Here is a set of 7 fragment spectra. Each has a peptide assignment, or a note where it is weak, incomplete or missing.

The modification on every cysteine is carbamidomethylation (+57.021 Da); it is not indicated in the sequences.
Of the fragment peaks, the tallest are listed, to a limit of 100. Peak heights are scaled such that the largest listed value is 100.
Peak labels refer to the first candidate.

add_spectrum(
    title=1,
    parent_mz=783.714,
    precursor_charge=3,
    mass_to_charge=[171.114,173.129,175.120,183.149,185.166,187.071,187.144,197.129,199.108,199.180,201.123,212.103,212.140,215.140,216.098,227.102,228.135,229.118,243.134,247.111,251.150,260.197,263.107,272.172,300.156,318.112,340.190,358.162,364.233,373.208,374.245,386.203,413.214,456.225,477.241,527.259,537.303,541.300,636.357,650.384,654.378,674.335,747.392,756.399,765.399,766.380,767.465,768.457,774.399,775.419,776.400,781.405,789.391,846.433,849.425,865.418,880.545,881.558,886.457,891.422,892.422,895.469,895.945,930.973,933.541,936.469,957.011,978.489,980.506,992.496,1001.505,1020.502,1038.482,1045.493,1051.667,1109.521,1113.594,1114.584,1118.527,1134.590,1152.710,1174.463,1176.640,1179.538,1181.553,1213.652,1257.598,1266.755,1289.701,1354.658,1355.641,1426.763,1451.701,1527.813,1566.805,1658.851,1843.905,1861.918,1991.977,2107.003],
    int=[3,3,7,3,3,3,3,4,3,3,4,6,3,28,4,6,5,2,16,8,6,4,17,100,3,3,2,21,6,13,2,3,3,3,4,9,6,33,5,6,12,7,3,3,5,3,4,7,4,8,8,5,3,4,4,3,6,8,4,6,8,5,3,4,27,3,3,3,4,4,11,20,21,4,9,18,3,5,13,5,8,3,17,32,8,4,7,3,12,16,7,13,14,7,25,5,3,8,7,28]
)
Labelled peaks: [(260.197, "y2 +LK"), (374.245, "y3 +N"), (537.303, "y4 +Y"), (650.384, "y5 +L"), (933.541, "y8 +PSV"), (1176.640, "y10 +NE"), (1289.701, "y11 +L"), (1426.763, "y12 +H"), (1527.813, "y13 +T"), (1658.851, "y14 +M"), (930.973, "y16++ +AM"), (1991.977, "y17 +M"), (2107.003, "y18 +D"), (1118.527, "y19++ +E"), (243.134, "b2 +IE"), (358.162, "b3 +D"), (636.357, "y11-H2O++"), (886.457, "y15-H2O++"), (1843.905, "y16-NH3"), (1109.521, "y19-H2O++"), (215.140, "a2"), (318.112, "DMA internal")]
Suggested sequence: IEDMAMMTHLNEPSVLYNLK, probability 99%
Chemical formula: C102H165N25O32S3; Explained intensity: 28%; Bonds covered: 14 of 19

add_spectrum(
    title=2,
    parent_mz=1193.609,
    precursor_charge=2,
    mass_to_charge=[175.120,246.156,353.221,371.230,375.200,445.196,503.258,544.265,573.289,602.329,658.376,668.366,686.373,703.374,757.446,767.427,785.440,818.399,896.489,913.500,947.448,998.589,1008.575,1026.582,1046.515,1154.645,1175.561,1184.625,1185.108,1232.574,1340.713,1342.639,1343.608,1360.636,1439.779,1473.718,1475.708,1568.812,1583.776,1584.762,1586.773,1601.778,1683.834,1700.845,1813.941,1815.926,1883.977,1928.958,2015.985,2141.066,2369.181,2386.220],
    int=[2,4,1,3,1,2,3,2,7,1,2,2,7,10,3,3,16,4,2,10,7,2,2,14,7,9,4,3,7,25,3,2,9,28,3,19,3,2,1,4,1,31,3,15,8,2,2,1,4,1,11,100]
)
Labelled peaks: [(175.120, "y1 +R"), (246.156, "y2 +A"), (375.200, "y3 +E"), (503.258, "y4 +Q"), (602.329, "y5 +V"), (703.374, "y6 +T"), (818.399, "y7 +D"), (947.448, "y8 +E"), (1046.515, "y9 +V"), (1175.561, "y10 +E"), (1232.574, "y11 +G"), (1360.636, "y12 +Q"), (1473.718, "y13 +I"), (1601.778, "y14 +Q"), (1700.845, "y15 +V"), (1813.941, "y16 +L"), (1928.958, "y17 +D"), (2015.985, "y18 +S"), (371.230, "b3 +KLE"), (573.289, "b5 +SD"), (686.373, "b6 +L"), (785.440, "b7 +V"), (913.500, "b8 +Q"), (1026.582, "b9 +I"), (1154.645, "b10 +Q"), (1340.713, "b12 +GE"), (1439.779, "b13 +V"), (1568.812, "b14 +E"), (1683.834, "b15 +D"), (1883.977, "b17 +TV"), (2141.066, "b19 +QE"), (1342.639, "y12-H2O"), (1343.608, "y12-NH3"), (1583.776, "y14-H2O"), (1584.762, "y14-NH3"), (353.221, "b3-H2O"), (668.366, "b6-H2O"), (767.427, "b7-H2O"), (1008.575, "b9-H2O"), (658.376, "a6"), (757.446, "a7"), (998.589, "a9"), (1185.108, "p-NH3++"), (2386.220, "p"), (445.196, "LESD internal")]
Suggested sequence: KLESDLVQIQGEVEDTVQEAR, probability 99%
Chemical formula: C100H168N28O39; Explained intensity: 94%; Bonds covered: 18 of 20; From protein: Myosin heavy chain 4 (myhc4, A2BGX6)

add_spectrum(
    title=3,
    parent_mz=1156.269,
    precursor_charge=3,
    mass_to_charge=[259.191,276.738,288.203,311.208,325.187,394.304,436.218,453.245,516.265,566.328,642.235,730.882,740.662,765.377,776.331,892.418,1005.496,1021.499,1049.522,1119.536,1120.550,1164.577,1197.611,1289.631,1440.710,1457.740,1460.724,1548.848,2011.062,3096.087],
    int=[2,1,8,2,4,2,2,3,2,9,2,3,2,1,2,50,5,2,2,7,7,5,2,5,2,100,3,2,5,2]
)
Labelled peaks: [(288.203, "y2 +IR"), (892.418, "y7"), (1005.496, "y8 +I"), (1119.536, "y9 +N"), (1289.631, "y11 +GI"), (1457.740, "y13 +PA"), (1164.577, "b10"), (1440.710, "y13-NH3"), (730.882, "b13-NH3++"), (325.187, "NIP internal"), (453.245, "PAGIN internal"), (566.328, "PAGINI internal")]
Suggested sequence: FLKPDFTSLDVLTFAGSGIPAGINIPNYDDIR, probability 60%

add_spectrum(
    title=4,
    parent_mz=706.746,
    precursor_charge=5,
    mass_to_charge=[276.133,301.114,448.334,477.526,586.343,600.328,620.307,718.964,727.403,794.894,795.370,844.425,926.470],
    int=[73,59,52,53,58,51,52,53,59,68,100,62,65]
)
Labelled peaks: [(926.470, "y8"), (794.894, "y14++"), (844.425, "y15++ +V"), (276.133, "b2 +FQ"), (620.307, "b6")]
Suggested sequence: FQSSAVM(+15.99)ALQEASEAYLVGLFEDTNLCAIHAK, probability 35%; else FQSSAVMALQESSEAYLVGLFEDTNLCAIHAK, probability 25%
More than one sequence is compatible with the scan.

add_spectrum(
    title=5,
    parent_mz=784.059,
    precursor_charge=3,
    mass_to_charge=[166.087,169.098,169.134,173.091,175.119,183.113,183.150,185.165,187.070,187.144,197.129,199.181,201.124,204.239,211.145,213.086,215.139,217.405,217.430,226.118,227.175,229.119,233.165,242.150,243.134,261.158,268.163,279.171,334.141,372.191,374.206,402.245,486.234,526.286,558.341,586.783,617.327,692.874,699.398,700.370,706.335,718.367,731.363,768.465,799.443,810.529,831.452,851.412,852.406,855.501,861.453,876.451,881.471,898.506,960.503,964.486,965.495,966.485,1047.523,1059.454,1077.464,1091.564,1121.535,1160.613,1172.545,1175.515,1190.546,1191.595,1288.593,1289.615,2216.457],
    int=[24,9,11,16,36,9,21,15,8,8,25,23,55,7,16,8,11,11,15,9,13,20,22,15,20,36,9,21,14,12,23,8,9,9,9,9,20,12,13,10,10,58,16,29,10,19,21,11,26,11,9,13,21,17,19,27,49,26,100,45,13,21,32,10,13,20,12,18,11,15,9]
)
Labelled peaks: [(261.158, "y2 +NK"), (617.327, "y5 +NLE"), (718.367, "y6 +T"), (831.452, "y7 +I"), (960.503, "y8 +E"), (1047.523, "y9 +S"), (1160.613, "y10 +I"), (211.145, "b2 +LP"), (1077.464, "b10"), (1190.546, "b11 +L"), (372.191, "y3-H2O"), (700.370, "y6-H2O"), (1059.454, "b10-H2O"), (1172.545, "b11-H2O"), (183.150, "a2")]
Suggested sequence: LPDLEGDSYSLISEITNLENK, probability 90%
Chemical formula: C102H164N24O39; Explained intensity: 30%; Bonds covered: 9 of 20; From protein: Rho GTPase-activating protein 35 (arhgap35a, E7F8G5)

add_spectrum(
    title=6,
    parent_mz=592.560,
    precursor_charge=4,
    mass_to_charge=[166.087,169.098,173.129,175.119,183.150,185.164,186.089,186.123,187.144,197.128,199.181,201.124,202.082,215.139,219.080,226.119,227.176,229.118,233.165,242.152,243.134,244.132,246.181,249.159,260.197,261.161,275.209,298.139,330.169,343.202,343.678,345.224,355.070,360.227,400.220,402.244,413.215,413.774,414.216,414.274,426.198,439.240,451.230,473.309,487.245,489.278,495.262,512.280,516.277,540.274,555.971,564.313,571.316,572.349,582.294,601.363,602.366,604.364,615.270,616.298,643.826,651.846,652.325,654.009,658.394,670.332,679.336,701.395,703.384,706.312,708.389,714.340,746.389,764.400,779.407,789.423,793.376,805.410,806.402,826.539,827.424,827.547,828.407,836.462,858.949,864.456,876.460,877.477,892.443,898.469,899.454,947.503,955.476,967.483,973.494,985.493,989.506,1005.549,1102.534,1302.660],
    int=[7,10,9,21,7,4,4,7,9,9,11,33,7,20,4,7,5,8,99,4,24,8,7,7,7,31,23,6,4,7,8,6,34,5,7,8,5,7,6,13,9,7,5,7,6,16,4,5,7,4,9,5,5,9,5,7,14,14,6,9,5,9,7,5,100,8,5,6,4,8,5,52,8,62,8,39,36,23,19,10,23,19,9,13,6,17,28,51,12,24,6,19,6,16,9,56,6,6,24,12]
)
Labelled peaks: [(275.209, "y2 +KK"), (604.364, "y5 +TID"), (764.400, "y6 +C"), (877.477, "y7 +L"), (439.240, "y7++"), (1005.549, "y8 +Q"), (1302.660, "y11 +PAE"), (651.846, "y11++"), (708.389, "y12++ +L"), (654.009, "y16+++"), (261.161, "b2 +FL"), (789.423, "b6"), (989.506, "b16++"), (746.389, "y6-H2O"), (1102.534, "b18-NH3++"), (233.165, "a2"), (298.139, "PAE internal"), (330.169, "TID internal"), (414.216, "HYL internal"), (426.198, "PAEQ internal")]
Suggested sequence: FLFPFHYLPAEQLCTIDKK, probability 99%
Chemical formula: C114H167N25O28S; Explained intensity: 30%; Bonds covered: 11 of 18; From protein: Dysferlin isoform X1 (dysf, A0A8M9QH25)

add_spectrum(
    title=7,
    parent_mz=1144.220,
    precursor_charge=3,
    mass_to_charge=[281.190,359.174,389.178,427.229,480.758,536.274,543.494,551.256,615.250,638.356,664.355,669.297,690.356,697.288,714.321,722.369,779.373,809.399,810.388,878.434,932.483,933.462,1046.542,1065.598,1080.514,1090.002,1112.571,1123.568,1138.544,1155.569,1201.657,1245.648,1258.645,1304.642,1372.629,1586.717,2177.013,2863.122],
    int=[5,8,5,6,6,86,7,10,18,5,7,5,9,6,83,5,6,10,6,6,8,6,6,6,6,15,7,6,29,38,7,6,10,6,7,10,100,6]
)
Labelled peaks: [(536.274, "y4"), (722.369, "y6 +SV"), (809.399, "y7 +S"), (1372.629, "y12"), (1586.717, "y14 +VD"), (2177.013, "y19"), (1138.544, "y20++ +V"), (615.250, "b6"), (714.321, "b7 +V"), (1155.569, "b11"), (697.288, "b7-NH3"), (810.388, "b8-NH3"), (690.356, "PNLHEV internal")]
Suggested sequence: (-17.03)-QFGANNVLTNLVPNLHEVDTDEAFSSVPYEK, probability 90%
Chemical formula: C153H228N38O52; Explained intensity: 70%; Bonds covered: 9 of 30; From protein: Leukotriene A(4) hydrolase (lta4h, Q6NUX4)

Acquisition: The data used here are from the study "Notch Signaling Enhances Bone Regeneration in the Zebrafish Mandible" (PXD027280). The sample originates from Danio rerio. Proteins were cut into peptides with trypsin. These spectra were measured on Q Exactive HF. Where isotope peaks gave a fragment's charge, it was converted to its singly charged m/z.